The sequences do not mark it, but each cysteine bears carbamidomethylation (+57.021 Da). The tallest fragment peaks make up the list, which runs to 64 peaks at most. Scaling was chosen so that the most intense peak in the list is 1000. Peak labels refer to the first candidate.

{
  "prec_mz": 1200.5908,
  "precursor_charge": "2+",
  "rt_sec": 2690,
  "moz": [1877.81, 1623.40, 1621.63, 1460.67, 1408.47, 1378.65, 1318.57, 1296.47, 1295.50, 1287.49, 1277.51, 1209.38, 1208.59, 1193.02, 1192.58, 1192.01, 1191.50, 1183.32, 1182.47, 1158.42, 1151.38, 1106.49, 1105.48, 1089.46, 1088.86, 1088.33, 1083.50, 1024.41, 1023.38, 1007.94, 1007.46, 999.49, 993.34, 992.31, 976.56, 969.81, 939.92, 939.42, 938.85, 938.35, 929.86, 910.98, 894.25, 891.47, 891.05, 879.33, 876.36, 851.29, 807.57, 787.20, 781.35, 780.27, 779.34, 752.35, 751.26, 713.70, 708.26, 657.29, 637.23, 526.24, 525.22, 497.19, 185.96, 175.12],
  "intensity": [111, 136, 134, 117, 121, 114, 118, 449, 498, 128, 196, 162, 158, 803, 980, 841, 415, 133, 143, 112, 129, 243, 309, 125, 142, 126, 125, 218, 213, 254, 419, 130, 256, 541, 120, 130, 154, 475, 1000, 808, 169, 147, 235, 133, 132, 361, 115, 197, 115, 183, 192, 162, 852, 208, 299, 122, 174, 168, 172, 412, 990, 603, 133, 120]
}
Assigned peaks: 175.12 = y1, 637.23 = y5, 708.26 = y6, 779.34 = y7, 894.25 = y8, 1023.38 = y9, 1151.38 = y10, 1208.59 = y11, 1295.50 = y12, 1408.47 = y13, 938.85 = y17++, 1007.46 = y18++, 525.22 = b4, 751.26 = b6, 879.33 = b7, 992.31 = b8, 1105.48 = b9, 1192.58 = b10, 1621.63 = b14, 1877.81 = b17, 876.36 = y8-H2O, 1277.51 = y12-H2O, 497.19 = a4, 851.29 = a7, 1088.33 = b9-NH3 or y19++, 1191.50 = prec-H2O++, 526.24 = b4 13C, 780.27 = y7 13C, 993.34 = b8 13C, 1106.49 = b9 13C, 1296.47 = y12 13C
Leading candidate: [Gln->pyro-Glu]-QLYHPEQLISGKEDAANNYAR [low] / [Gln->pyro-Glu]-QLYHPEQIISGKEDAANNYAR [low]
These differ only by I and L, which have the same mass.
Measured neutral mass: 2399.167 Da

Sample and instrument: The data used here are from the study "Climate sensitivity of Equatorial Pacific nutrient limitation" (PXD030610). Conditions of this sample: organism: marine plankton community; material: filtered near-surface seawater particles. Protein cleavage by trypsin. The measurements were made on Orbitrap Fusion. Expect fragment mass errors of up to 0.5 m/z.